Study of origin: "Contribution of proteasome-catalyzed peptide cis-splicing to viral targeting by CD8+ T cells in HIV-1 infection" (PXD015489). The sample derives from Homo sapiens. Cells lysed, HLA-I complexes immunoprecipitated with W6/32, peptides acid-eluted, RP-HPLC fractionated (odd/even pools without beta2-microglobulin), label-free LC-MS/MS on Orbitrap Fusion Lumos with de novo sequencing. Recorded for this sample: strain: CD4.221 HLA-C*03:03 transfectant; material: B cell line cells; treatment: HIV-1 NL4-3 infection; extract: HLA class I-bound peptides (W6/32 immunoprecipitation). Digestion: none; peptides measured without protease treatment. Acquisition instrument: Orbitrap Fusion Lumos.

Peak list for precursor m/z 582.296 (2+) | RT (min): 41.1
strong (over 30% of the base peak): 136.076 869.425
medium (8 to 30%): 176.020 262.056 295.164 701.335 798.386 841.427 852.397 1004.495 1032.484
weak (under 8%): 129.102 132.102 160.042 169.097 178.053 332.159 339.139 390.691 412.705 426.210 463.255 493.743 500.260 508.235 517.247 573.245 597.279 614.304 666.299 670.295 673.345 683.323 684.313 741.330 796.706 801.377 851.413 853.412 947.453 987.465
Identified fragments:
y(1) +L 132.102
y(2) +Y 295.164
y(4) +PA 463.255
b(4) 500.260
b(5) +N 614.304
b(6) +S 701.335
b(7) +P 798.386
b(8) +A 869.425
b(9) +Y 1032.484
b(5)-NH3 597.279
b(6)-H2O 683.323
b(6)-NH3 684.313
b(7)-H2O 2+ 390.691
b(8)-H2O 851.413
b(8)-NH3 852.397
b(8)-H2O 2+ 426.210
b(9)-NH3 2+ 508.235
a(6) 673.345
a(8) 841.427
a(9) 1004.495
int. PA 169.097
int. PAY 332.159
int. HNS 339.139
Imm-Y 136.076
Best match: KAYHNSPAYL (confident, 99%)
Modifications: none; Calculated monoisotopic mass: 1162.5771 Da; Share of listed intensity explained: 85%; Cleavages seen: 6 of 9; Protein: SWI/SNF-related matrix-associated actin-dependent regulator of chromatin subfamily E member 1 (SMARCE1, Q969G3); Protein positions: 131-140; Protein's organism: Homo sapiens; Neutral mass: 1162.577 Da